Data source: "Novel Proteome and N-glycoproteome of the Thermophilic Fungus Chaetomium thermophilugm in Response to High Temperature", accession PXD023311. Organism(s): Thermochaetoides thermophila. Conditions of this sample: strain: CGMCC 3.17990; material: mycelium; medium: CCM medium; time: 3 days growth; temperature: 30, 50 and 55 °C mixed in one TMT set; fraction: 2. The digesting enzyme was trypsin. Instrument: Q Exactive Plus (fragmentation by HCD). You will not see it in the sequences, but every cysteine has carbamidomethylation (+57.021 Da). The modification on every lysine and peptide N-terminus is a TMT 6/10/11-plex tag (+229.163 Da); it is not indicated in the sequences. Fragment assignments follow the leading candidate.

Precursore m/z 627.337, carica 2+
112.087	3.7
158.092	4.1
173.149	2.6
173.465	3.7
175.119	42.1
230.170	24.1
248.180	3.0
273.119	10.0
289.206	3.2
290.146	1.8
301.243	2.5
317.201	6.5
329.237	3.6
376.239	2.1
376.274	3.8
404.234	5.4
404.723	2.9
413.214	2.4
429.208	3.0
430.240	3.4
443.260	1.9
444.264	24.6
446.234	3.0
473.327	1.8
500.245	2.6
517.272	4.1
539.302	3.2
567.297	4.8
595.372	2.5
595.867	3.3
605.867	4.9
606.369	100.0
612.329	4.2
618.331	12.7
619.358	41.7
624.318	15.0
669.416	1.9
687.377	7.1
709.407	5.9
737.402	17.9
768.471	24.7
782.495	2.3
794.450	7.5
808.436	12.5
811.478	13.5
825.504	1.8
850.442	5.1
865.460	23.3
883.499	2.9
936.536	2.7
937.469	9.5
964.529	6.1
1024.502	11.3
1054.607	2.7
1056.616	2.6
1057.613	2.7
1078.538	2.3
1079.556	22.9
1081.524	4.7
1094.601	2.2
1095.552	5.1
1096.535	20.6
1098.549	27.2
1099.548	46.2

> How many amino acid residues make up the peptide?
The peptide has 10 residues.

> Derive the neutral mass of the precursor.
By the relation M = (m/z − 1.00728) × 2, M is 1252.659 Da.

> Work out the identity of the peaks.
175.119 -> y1; 290.146 -> y2; 446.234 -> y4; 517.272 -> y5; 687.377 -> y7; 850.442 -> y8; 937.469 -> y9; 317.201 -> b1; 404.234 -> b2; 567.297 -> b3; 624.318 -> b4; 737.402 -> b5; 808.436 -> b6; 865.460 -> b7; 964.529 -> b8; 1079.556 -> b9; 158.092 -> y1-NH3; 273.119 -> y2-NH3; 429.208 -> y4-NH3; 500.245 -> y5-NH3; 289.206 -> a1; 376.239 -> a2; 539.302 -> a3; 709.407 -> a5; 936.536 -> a8; 618.331 -> p-H2O^2+; 112.087 -> Imm-R-NH3; 230.170 -> intact tag

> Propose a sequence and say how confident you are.
SSYGLAGVDR
Confidence: 99%
Other contenders: none

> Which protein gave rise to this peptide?
L-lactate dehydrogenase (cytochrome) (CTHT_0032370, G0S561, Chaetomium thermophilum), residues 421 to 430.

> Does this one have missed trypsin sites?
It has none.

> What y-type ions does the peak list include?
y1, y2, y4, y5, y7, y8 and y9.

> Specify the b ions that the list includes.
b1, b2, b3, b4, b5, b6, b7, b8 and b9.